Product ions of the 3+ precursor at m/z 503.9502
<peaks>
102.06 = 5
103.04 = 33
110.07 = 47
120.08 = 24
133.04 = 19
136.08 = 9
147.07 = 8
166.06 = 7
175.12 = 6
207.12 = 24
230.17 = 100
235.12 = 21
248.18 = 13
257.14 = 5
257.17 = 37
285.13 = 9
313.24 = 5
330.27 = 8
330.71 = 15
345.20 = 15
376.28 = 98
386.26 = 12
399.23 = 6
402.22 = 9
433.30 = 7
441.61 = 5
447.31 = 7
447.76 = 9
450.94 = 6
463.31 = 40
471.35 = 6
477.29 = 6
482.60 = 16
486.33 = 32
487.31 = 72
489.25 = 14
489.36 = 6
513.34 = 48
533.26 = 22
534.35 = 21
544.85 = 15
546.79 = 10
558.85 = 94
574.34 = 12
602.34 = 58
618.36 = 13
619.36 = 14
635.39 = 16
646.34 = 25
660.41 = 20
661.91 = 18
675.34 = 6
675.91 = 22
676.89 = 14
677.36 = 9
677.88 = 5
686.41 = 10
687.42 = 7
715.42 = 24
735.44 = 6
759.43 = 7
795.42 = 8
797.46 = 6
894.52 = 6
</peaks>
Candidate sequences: {"(+229.16)-N(+0.98)GSLIC(+57.02)TASK(+229.16)": "99%"}
Formula: C58[13C]8H114N14[15N]2O21S
Mass error: +0.9 ppm
Source protein: Coronin (Coro1c, A6J220)
Species: Rattus norvegicus
Precursor neutral mass: 1508.829 Da
Stretches of unproven order: none
Annotated peaks:
<peaks>
102.06 = 5 [unassigned]
103.04 = 33 [unassigned]
110.07 = 47 [unassigned]
120.08 = 24 [unassigned]
133.04 = 19 [imm C(cam)]
136.08 = 9 [unassigned]
147.07 = 8 [unassigned]
166.06 = 7 [unassigned]
175.12 = 6 [unassigned]
207.12 = 24 [unassigned]
230.17 = 100 [tag ion]
235.12 = 21 [unassigned]
248.18 = 13 [unassigned]
257.14 = 5 [unassigned]
257.17 = 37 [unassigned]
285.13 = 9 [unassigned]
313.24 = 5 [unassigned]
330.27 = 8 [unassigned]
330.71 = 15 [unassigned]
345.20 = 15 [b1+]
376.28 = 98 [y1+]
386.26 = 12 [unassigned]
399.23 = 6 [unassigned]
402.22 = 9 [b2+]
433.30 = 7 [unassigned]
441.61 = 5 [unassigned]
447.31 = 7 [unassigned]
447.76 = 9 [unassigned]
450.94 = 6 [unassigned]
463.31 = 40 [y2+]
471.35 = 6 [unassigned]
477.29 = 6 [unassigned]
482.60 = 16 [unassigned]
486.33 = 32 [unassigned]
487.31 = 72 [unassigned]
489.25 = 14 [b3+]
489.36 = 6 [unassigned]
513.34 = 48 [unassigned]
533.26 = 22 [unassigned]
534.35 = 21 [y3+]
544.85 = 15 [unassigned]
546.79 = 10 [unassigned]
558.85 = 94 [unassigned]
574.34 = 12 [a4+]
602.34 = 58 [b4+]
618.36 = 13 [unassigned]
619.36 = 14 [unassigned]
635.39 = 16 [y4+]
646.34 = 25 [unassigned]
660.41 = 20 [unassigned]
661.91 = 18 [unassigned]
675.34 = 6 [unassigned]
675.91 = 22 [unassigned]
676.89 = 14 [unassigned]
677.36 = 9 [unassigned]
677.88 = 5 [unassigned]
686.41 = 10 [unassigned]
687.42 = 7 [unassigned]
715.42 = 24 [b5+]
735.44 = 6 [unassigned]
759.43 = 7 [unassigned]
795.42 = 8 [y5+]
797.46 = 6 [unassigned]
894.52 = 6 [unassigned]
</peaks>

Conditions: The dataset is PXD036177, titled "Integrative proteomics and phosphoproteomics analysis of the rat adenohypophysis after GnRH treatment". The sample was obtained from Rattus norvegicus. Sample conditions: material: adenohypophysis; multiplexed conditions: negative control and GnRH (gonadorelin) treated. The digesting enzyme was trypsin. Fragmentation by HCD; spectra measured on Q Exactive HF.